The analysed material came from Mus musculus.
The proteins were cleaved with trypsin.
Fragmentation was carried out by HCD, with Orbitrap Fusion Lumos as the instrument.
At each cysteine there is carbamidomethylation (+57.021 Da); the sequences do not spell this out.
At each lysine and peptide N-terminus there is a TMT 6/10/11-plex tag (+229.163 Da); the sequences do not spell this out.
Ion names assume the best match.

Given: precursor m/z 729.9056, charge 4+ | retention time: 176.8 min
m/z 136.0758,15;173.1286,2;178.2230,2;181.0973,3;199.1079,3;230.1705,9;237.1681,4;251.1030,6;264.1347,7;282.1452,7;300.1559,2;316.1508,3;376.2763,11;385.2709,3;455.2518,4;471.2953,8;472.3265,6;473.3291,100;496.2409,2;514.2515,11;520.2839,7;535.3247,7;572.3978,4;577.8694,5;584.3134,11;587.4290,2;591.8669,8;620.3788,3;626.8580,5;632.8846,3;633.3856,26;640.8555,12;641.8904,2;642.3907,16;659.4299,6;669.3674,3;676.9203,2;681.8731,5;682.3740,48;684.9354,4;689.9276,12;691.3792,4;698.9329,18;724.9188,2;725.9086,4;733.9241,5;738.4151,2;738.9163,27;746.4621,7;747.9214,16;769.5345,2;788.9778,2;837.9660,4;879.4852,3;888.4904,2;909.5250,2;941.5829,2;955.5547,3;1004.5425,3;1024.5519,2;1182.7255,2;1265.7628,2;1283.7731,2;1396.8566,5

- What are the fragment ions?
  136.0758 [Y immonium], 181.0973 [internal-PT-H2O], 199.1079 [internal-PT], 230.1705 [tag ion], 237.1681 [y2++], 251.1030 [internal-YS], 282.1452 [internal-PTT-H2O], 300.1559 [internal-PTT], 316.1508 [internal-TVD], 376.2763 [y1], 385.2709 [b3-H3PO4++], 471.2953 [b5-H3PO4++], 473.3291 [y2], 514.2515 [internal-PTTVD], 520.2839 [b5++], 535.3247 [b6-H3PO4++], 572.3978 [y3], 584.3134 [b6++], 587.4290 [b1], 591.8669 [b7-H3PO4++], 640.8555 [b7++], 659.4299 [y4], 682.3740 [b8-H2O++], 691.3792 [b8++], 698.9329 [b9-H3PO4++], 738.9163 [b9-H2O++], 746.4621 [y5], 747.9214 [b9++], 769.5345 [b3-H3PO4], 837.9660 [b11-H2O++], 888.4904 [b12-H2O++], 909.5250 [y6], 941.5829 [b5-H3PO4], 955.5547 [b14-H3PO4++], 1004.5425 [b14++], 1024.5519 [y7], 1182.7255 [b7-H3PO4], 1283.7731 [b8-H3PO4], 1396.8566 [b9-H3PO4]

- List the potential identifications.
  KLS(+79.97)GDQITLPTTVDYSSVPK
Assignment confidence: almost certain, 99%